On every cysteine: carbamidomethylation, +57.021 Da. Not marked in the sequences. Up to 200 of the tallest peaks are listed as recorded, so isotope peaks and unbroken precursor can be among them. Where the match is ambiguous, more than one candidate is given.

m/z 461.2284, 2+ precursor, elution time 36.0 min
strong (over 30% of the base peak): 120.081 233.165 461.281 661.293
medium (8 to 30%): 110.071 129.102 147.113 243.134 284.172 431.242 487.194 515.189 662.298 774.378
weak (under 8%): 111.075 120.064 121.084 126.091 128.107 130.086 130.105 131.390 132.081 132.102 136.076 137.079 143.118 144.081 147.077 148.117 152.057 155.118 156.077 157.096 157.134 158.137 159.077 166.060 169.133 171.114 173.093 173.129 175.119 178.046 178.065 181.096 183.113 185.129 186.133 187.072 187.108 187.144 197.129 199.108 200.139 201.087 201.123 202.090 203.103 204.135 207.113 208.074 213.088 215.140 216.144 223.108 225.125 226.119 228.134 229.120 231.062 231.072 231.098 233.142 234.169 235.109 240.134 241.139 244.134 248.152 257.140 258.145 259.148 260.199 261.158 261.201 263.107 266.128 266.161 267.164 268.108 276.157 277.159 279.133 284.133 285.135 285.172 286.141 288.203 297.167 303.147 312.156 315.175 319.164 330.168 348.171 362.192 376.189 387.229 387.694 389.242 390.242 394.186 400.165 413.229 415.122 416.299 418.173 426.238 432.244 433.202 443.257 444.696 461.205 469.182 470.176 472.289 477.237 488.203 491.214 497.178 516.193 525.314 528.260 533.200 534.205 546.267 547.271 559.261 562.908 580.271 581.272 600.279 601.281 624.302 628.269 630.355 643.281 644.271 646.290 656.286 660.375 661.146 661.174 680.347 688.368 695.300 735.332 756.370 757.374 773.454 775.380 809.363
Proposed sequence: FIDDFHK
Estimated probability: 99%
Molecular formula: C44H60N10O12
Calculated mass: 920.4392 Da
Explained intensity: 58%
Backbone bonds with an ion: 6 of 6
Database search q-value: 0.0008
Precursor neutral mass: 920.442 Da
Order not shown by the fragments: none
Fragment annotation: [(147.11, "y1"), (284.17, "y2"), (431.24, "y3"), (546.27, "y4"), (661.29, "y5"), (774.38, "y6"), (387.69, "y6++"), (261.16, "b2"), (376.19, "b3"), (491.21, "b4"), (129.10, "y1-H2O"), (130.09, "y1-NH3"), (266.16, "y2-H2O"), (413.23, "y3-H2O"), (528.26, "y4-H2O"), (643.28, "y5-H2O"), (644.27, "y5-NH3"), (756.37, "y6-H2O"), (233.17, "a2"), (201.12, "internal ID-CO"), (229.12, "internal ID"), (231.06, "internal DD"), (257.14, "internal FH-CO"), (285.14, "internal FH"), (515.19, "internal DDFH"), (110.07, "imm(H)"), (120.08, "imm(F)"), (111.08, "imm(H) 13C"), (121.08, "imm(F) 13C"), (130.11, "y1-H2O 13C"), (148.12, "y1 13C"), (234.17, "a2 13C"), (267.16, "y2-H2O 13C"), (286.14, "internal FH 13C"), (432.24, "y3 13C"), (516.19, "internal DDFH 13C"), (547.27, "y4 13C"), (662.30, "y5 13C"), (757.37, "y6-H2O 13C"), (775.38, "y6 13C")]

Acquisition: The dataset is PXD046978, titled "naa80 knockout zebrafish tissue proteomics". This sample is of Danio rerio origin. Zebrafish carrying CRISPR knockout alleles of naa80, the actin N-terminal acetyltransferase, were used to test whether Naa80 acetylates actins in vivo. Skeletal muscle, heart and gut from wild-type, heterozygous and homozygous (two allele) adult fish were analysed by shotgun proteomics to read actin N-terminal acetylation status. Cleaved with trypsin. Instrument: Orbitrap Exploris 480, HCD.